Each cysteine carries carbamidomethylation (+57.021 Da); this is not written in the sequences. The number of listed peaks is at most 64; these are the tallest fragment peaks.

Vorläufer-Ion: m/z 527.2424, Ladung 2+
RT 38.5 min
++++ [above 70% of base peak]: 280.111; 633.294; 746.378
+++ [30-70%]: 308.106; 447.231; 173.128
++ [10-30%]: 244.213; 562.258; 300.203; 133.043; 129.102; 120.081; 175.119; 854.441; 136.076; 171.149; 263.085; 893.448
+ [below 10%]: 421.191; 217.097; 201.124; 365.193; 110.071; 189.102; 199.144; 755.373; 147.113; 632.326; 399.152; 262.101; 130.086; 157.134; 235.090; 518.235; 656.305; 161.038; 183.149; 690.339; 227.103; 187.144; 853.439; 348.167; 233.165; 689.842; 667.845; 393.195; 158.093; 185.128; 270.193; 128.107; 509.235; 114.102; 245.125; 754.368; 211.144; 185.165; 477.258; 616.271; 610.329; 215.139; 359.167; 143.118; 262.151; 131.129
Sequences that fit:
  CFIADANSR [99%]
Modifications: only the fixed ones
Formula: C43H68N14O15S
Precursor error: -0.6 ppm
Bonds covered: 7 of 8
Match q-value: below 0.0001
Species: Entamoeba histolytica
Residues the ladder does not order: A6-N7
Peak identities: a2 280.111, y6 633.294, y7 746.378, b2 308.106, y4 447.231, y5 562.258, a1 133.043, Imm-F 120.081, y1 175.119, y8 893.448, b3 421.191, int. IA-CO 157.134, parent-H2O^2+ 518.235, a3 393.195, y1-NH3 158.093, int. IA 185.128, y2-NH3 245.125, y6-NH3 616.271, y3-NH3 359.167, y2 262.151

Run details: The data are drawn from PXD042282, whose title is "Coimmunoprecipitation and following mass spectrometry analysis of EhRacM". In terms of species, the sample is from Entamoeba histolytica HM-1:IMSS. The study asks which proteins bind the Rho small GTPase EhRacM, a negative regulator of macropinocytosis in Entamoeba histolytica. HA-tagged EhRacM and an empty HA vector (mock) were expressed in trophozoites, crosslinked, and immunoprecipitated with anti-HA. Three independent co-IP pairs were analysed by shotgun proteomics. Experimental condition: strain: HM-1:IMSS; material: trophozoites; genotype: HA-EhRacM overexpression; treatment: DSP crosslinking; medium: BIS medium; extract: anti-HA co-immunoprecipitation eluate. Proteolysis was carried out with trypsin. Which instrument? Orbitrap Fusion Lumos.